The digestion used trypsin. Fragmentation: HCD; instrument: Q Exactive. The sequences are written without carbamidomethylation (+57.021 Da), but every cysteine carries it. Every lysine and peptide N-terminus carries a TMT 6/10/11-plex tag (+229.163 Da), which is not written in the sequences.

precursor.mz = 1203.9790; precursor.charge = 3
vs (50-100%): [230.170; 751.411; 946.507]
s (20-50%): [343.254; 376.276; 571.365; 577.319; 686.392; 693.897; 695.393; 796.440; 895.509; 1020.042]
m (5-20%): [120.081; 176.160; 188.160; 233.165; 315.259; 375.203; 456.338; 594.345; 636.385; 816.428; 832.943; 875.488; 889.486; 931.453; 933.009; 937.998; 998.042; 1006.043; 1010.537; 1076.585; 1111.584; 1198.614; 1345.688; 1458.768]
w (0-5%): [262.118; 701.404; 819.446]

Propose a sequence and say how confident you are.
ILDDVKEDDYLNFILFSTDVTTW(diox)K - 90%

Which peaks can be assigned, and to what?
120.081 is immonium F, 230.170 is tag ion, 262.118 is internal-NF, 315.259 is a1, 343.254 is b1, 375.203 is internal-LNF, 376.276 is y1, 456.338 is b2, 571.365 is b3, 577.319 is y2-NH3, 594.345 is y2, 636.385 is b7++, 686.392 is b4, 693.897 is b8++, 695.393 is y3, 701.404 is internal-DVKE, 751.411 is b9++, 796.440 is y4, 832.943 is b10++, 889.486 is b11++, 895.509 is y5, 937.998 is b12-NH3++, 946.507 is b12++, 1010.537 is y6, 1020.042 is b13++, 1076.585 is b14++, 1111.584 is y7, 1198.614 is y8, 1345.688 is y9, 1458.768 is y10

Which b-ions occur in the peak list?
b1, b2, b3, b4, b7, b8, b9, b10, b11, b12, b13 and b14.

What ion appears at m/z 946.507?
The annotation at m/z 946.507 is b12++, which stands for the first 12 residues (ILDDVKEDDYLN), charge 2+.